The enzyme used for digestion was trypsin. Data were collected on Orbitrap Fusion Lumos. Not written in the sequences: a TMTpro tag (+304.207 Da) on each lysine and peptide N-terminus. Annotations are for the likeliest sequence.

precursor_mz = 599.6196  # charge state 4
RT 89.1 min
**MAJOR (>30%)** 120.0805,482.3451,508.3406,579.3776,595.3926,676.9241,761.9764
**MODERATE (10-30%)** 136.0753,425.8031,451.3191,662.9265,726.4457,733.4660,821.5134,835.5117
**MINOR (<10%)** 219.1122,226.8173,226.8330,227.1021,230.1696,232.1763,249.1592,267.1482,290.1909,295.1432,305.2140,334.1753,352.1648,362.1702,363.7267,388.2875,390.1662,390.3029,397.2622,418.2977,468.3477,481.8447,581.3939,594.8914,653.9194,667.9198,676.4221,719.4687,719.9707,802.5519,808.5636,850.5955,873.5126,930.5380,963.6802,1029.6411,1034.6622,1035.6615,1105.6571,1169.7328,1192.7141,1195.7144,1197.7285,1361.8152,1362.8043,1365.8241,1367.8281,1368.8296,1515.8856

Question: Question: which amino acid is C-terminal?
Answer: Lysine (K).

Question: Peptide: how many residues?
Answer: A total of 13 residues.

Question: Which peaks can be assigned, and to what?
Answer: F immonium = 120.08; Y immonium = 136.08; int FA = 219.11; int PE = 227.10; int FF-CO = 267.15; y3^2 = 290.19; int FF = 295.14; cleaved tag = 305.21; int YLG = 334.18; int GFF = 352.16; y4^2 = 363.73; int PEY = 390.17; a1 = 390.30; b1 = 418.30; b2^2 = 425.80; y1 = 451.32; b3^2 = 482.35; y2 = 508.34; y3 = 579.38; b5^2 = 595.39; b6-H2O^2 = 667.92; b6^2 = 676.92; y4 = 726.45; b7^2 = 733.47; b8^2 = 761.98; b9^2 = 835.51; b2 = 850.60; y5 = 873.51; y6 = 930.54; b3 = 963.68

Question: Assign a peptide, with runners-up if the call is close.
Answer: IKLPEYLGFFAGK, 99%

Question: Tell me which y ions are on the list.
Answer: y1, y2, y3, y4, y5 and y6.